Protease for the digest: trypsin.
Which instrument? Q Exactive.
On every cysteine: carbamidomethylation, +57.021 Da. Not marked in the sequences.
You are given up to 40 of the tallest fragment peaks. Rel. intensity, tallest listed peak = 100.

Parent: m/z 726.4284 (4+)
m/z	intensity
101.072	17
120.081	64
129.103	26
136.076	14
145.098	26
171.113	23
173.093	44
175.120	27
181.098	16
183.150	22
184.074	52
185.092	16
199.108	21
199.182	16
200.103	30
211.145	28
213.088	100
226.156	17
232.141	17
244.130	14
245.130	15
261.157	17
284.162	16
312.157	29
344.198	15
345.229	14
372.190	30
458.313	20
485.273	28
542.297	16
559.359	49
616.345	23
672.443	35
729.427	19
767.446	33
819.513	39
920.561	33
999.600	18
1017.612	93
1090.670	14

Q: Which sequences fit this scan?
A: TAAQLPLIPKPTPFVPDVPTFLTLIGR
Estimated probability: 99%

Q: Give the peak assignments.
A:
| m/z | ion |
|---|---|
| 101.07 | imm. Q |
| 120.08 | imm. F |
| 145.10 | a2 |
| 171.11 | internal IG |
| 173.09 | b2 |
| 175.12 | y1 |
| 181.10 | internal PT-18 |
| 183.15 | internal LP-28 |
| 185.09 | internal PD-28 |
| 199.11 | internal PT |
| 200.10 | internal AQ |
| 211.15 | internal LP |
| 213.09 | internal PD |
| 226.16 | internal PK |
| 232.14 | y2 |
| 244.13 | b3 |
| 245.13 | internal PF |
| 312.16 | internal VPD |
| 344.20 | internal PFV |
| 345.23 | y3 |
| 372.19 | b4 |
| 458.31 | y4 |
| 485.27 | b5 |
| 542.30 | internal PTPFV |
| 559.36 | y5 |
| 672.44 | y6 |
| 729.43 | b14-18(2+) |
| 819.51 | y7 |
| 920.56 | y8 |
| 999.60 | y9-18 |
| 1017.61 | y9 |

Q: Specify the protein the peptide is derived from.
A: Small ribosomal subunit protein mS41 (fyv4, Q1K6Q3), residues 39 to 65.